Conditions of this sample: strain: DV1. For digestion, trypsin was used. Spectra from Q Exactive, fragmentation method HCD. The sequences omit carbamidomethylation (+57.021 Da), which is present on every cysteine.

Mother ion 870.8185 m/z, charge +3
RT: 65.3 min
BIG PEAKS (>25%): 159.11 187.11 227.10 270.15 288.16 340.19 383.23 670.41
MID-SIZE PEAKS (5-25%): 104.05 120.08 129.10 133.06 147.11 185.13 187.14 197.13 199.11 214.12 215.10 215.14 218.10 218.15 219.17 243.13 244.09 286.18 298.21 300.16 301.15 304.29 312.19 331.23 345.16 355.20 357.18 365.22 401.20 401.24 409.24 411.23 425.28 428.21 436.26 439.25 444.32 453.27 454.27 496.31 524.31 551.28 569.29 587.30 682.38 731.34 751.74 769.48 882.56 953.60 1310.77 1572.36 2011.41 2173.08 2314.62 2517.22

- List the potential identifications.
  SVTLADLASVNMVDQLALVPELLAK
Estimated probability: 99%

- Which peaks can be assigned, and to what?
  104.05 (imm(M)), 129.10 (y1-H2O), 147.11 (y1), 159.11 (a2), 185.13 (int. LA), 187.11 (b2), 187.14 (int. TL-CO), 197.13 (int. VP), 199.11 (int. PE-CO), 214.12 (int. VN), 215.10 (int. VD), 215.14 (int. TL), 218.15 (y2), 227.10 (int. PE), 243.13 (int. EL), 244.09 (int. DQ), 270.15 (b3-H2O), 286.18 (int. TLA), 288.16 (b3), 298.21 (int. LAL), 300.16 (int. LAD), 301.15 (int. SVN), 331.23 (y3), 340.19 (int. PEL), 345.16 (int. VNM), 357.18 (int. DQL), 383.23 (b4-H2O), 401.20 (int. TLAD), 401.24 (b4), 428.21 (int. DQLA), 439.25 (int. LVPE), 444.32 (y4), 453.27 (int. PELL), 454.27 (b5-H2O), 524.31 (int. PELLA), 569.29 (b6-H2O), 587.30 (b6), 670.41 (y6), 682.38 (b7-H2O), 769.48 (y7), 882.56 (y8), 953.60 (y9)

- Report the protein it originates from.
  Glutathione transferase (A0A1I8IYL7), residues 406 to 430 (other genes whose proteins hold it: 3).

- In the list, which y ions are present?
  y1, y2, y3, y4, y6, y7, y8 and y9.

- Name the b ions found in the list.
  b2, b3, b4 and b6.